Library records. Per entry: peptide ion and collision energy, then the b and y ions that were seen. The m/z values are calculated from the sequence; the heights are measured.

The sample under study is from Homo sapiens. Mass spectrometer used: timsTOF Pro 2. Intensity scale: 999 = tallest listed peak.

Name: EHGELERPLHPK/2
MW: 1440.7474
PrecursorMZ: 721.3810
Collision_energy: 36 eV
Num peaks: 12
244.166 373 y2
267.109 146 b2
324.130 666 b3
453.173 546 b4
591.361 719 y5
747.462 280 y6
876.505 919 y7
989.589 599 y8
1061.537 546 b9
1118.632 946 y9
1175.653 879 y10
1198.596 999 b10

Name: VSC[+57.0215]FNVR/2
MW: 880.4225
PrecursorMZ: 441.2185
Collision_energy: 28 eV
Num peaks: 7
175.119 210 y1
274.187 336 y2
388.230 798 y3
535.299 952 y4
608.250 280 b5
695.329 873 y5
782.361 999 y6

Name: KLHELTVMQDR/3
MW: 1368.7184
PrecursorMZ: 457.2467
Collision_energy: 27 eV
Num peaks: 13
290.146 346 y2
361.713 265 b6 2+
379.245 38 b3
418.204 242 y3
508.288 108 b4
549.245 999 y4
621.372 108 b5
648.313 207 y5
722.420 42 b6
749.361 219 y6
821.488 154 b7
862.445 131 y7
952.528 96 b8

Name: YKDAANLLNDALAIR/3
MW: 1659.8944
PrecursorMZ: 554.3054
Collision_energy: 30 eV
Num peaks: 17
288.203 679 y2
359.240 779 y3
407.193 500 b3
445.243 589 b8 2+
472.324 490 y4
478.230 260 b4
502.264 460 b9 2+
543.361 809 y5
549.267 500 b5
658.388 999 y6
663.310 809 b6
772.431 500 y7
776.394 280 b7
885.515 470 y8
889.478 819 b8
998.599 649 y9
1118.548 300 b10

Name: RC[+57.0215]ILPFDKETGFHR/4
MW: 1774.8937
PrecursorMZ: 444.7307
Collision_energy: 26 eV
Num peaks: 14
317.139 287 b2
430.223 999 b3
437.730 537 y7 2+
459.246 187 y3
495.244 612 y8 2+
516.268 599 y4
543.307 537 b4
568.778 624 y9 2+
617.304 749 y10 2+
617.315 599 y5
746.358 262 y6
874.453 150 y7
902.455 125 b7
989.480 450 y8

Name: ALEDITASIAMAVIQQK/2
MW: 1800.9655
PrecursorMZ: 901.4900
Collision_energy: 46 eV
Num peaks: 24
275.171 220 y2
314.171 529 b3
403.230 470 y3
429.198 999 b4
516.314 441 y4
542.282 654 b5
615.382 639 y5
643.330 235 b6
686.420 448 y6
714.367 81 b7
801.399 330 b8
817.460 154 y7
888.497 742 y8
914.483 95 b9
985.520 478 b10
1001.581 470 y9
1088.613 955 y10
1116.561 73 b11
1159.650 169 y11
1187.598 191 b12
1260.698 654 y12
1373.782 169 y13
1488.809 81 y14
1617.852 169 y15

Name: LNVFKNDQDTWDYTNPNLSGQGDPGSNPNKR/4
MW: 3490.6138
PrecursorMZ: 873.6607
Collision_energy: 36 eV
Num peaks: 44
228.134 674 b2
327.203 393 b3
416.222 144 b7 2+
435.233 999 y8 2+
474.271 362 b4
480.251 62 b8 2+
492.746 387 y9 2+
514.310 212 y4
537.764 356 b9 2+
585.286 162 y11 2+
588.288 287 b10 2+
602.366 431 b5
613.797 662 y12 2+
657.313 493 y13 2+
681.328 350 b11 2+
713.855 244 y14 2+
715.385 75 y6
738.841 456 b12 2+
770.877 162 y15 2+
772.406 475 y7
819.403 756 y16 2+
820.373 475 b13 2+
831.436 144 b7
869.459 412 y8
870.897 306 b14 2+
876.425 331 y17 2+
926.948 343 y18 2+
959.495 593 b8
984.486 300 y9
1008.480 62 y19 2+
1041.507 75 y10
1065.994 506 y20 2+
1074.521 162 b9
1090.008 69 b18 2+
1159.033 293 y21 2+
1175.569 287 b10
1209.557 81 y22 2+
1226.587 75 y12
1267.071 181 y23 2+
1313.619 137 y13
1361.648 275 b11
1476.675 62 b12
1637.799 150 y16
1639.739 237 b13

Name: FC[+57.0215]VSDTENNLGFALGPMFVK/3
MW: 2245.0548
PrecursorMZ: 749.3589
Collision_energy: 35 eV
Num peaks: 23
308.106 380 b2
393.250 326 y3
407.175 999 b3
494.207 282 b4
505.281 391 y9 2+
524.290 456 y4
609.234 109 b5
621.343 782 y5
678.364 912 y6
710.281 456 b6
791.448 761 y7
839.324 435 b7
862.486 641 y8
920.451 456 y17 2+
953.367 500 b8
1009.554 576 y9
1066.575 467 y10
1067.410 565 b9
1179.659 228 y11
1180.494 217 b10
1237.515 543 b11
1293.702 380 y12
1455.621 109 b13

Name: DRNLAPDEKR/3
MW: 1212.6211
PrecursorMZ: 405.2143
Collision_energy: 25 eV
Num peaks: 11
272.135 454 b2
303.214 921 y2
322.672 143 y5 2+
358.190 272 y6 2+
386.178 636 b3
432.257 765 y3
499.262 143 b4
547.283 999 y4
570.299 376 b5
644.336 130 y5
782.379 869 b7

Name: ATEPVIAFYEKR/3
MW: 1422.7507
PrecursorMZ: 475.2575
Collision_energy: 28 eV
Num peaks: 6
303.214 415 y2
399.187 707 b4
742.388 830 y5
813.425 446 y6
926.509 154 y7
1025.578 999 y8

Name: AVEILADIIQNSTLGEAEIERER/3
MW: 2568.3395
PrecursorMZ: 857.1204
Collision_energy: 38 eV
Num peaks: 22
300.155 426 b3
413.239 691 b4
526.324 586 b5
589.305 185 y4
597.361 80 b6
651.836 370 y11 2+
712.388 142 b7
752.374 290 y13 2+
816.403 635 y14 2+
825.472 382 b8
872.945 370 y15 2+
902.469 62 y7
929.487 321 y16 2+
938.556 92 b9
987.000 999 y17 2+
1022.519 524 y18 2+
1079.061 364 y19 2+
1088.533 142 y9
1135.603 444 y20 2+
1200.124 154 y21 2+
1201.617 160 y10
1249.658 290 y22 2+